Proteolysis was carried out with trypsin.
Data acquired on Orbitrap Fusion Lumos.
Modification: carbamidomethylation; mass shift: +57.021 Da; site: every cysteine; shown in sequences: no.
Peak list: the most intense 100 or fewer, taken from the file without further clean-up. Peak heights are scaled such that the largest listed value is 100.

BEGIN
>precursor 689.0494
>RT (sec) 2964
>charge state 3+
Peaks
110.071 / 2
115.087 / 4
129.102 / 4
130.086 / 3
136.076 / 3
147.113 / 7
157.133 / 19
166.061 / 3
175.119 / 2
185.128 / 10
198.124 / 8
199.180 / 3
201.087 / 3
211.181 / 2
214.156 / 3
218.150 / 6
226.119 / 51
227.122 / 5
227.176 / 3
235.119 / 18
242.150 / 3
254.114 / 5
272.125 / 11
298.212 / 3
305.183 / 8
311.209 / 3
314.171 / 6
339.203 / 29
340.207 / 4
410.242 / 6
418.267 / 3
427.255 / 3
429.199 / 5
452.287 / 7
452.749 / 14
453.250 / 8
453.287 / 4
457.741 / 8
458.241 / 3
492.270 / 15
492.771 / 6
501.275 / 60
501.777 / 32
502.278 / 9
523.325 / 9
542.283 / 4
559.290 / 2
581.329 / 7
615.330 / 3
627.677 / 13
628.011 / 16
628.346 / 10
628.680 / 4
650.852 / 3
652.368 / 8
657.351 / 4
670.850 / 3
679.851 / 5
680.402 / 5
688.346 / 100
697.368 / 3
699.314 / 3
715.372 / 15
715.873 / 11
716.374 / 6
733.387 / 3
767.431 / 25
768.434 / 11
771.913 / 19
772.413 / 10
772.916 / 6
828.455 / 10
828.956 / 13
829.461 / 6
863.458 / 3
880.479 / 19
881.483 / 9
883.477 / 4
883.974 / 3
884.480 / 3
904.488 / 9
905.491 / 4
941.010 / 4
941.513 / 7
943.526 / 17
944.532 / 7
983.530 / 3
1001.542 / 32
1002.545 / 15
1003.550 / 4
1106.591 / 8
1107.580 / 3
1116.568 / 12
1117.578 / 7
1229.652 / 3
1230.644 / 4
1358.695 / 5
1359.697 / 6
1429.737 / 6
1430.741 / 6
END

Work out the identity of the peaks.
147.113 is y(1)+, 218.150 is y(2)+, 305.183 is y(3)+, 418.267 is y(4)+, 581.329 is y(5)+, 680.402 is y(6)+, 767.431 is y(7)+, 904.488 is y(8)+, 452.749 is y(8)++, 1001.542 is y(9)+, 501.275 is y(9)++, 1116.568 is y(10)+, 1229.652 is y(11)+, 615.330 is y(11)++, 1358.695 is y(12)+, 679.851 is y(12)++, 1429.737 is y(13)+, 715.372 is y(13)++, 771.913 is y(14)++, 828.455 is y(15)++, 941.010 is y(17)++, 627.677 is y(17)+++, 185.128 is b(2)+, 410.242 is b(4)+, 523.325 is b(5)+, 129.102 is y(1)-H2O+, 130.086 is y(1)-NH3+, 983.530 is y(9)-H2O+, 492.270 is y(9)-H2O++, 670.850 is y(12)-H2O++, 883.477 is y(16)-H2O++, 157.133 is a(2)+, 198.124 is int PQ-CO, 199.180 is int IL-CO, 201.087 is int AE, 214.156 is int QI-CO, 226.119 is int PQ, 227.176 is int IL, 235.119 is int PH, 242.150 is int QI, 298.212 is int ILA, 314.171 is int LAE, 339.203 is int LPQ, 427.255 is int ILAE, 429.199 is int AELD, 452.287 is int LPQI, 652.368 is int PQILAE, 697.368 is int PHSVYI, 110.071 is imm H, 136.076 is imm Y, 227.122 is int PQ iso1, 340.207 is int LPQ iso1, 453.250 is y(8)++ iso1, 453.287 is int LPQI iso1, 492.771 is y(9)-H2O++ iso1, 501.777 is y(9)++ iso1, 502.278 is y(9)++ iso2, 628.011 is y(17)+++ iso1, 628.346 is y(17)+++ iso2, 628.680 is y(17)+++ iso3, 715.873 is y(13)++ iso1, 716.374 is y(13)++ iso2, 768.434 is y(7)+ iso1, 772.413 is y(14)++ iso1, 772.916 is y(14)++ iso2, 828.956 is y(15)++ iso1, 829.461 is y(15)++ iso2, 883.974 is y(16)-H2O++ iso1, 884.480 is y(16)-H2O++ iso2, 905.491 is y(8)+ iso1, 941.513 is y(17)++ iso1, 1002.545 is y(9)+ iso1, 1003.550 is y(9)+ iso2, 1117.578 is y(10)+ iso1, 1359.697 is y(12)+ iso1, 1430.741 is y(13)+ iso1

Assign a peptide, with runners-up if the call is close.
#1 ALPQILAELDPHSVYISAK: confident, 99%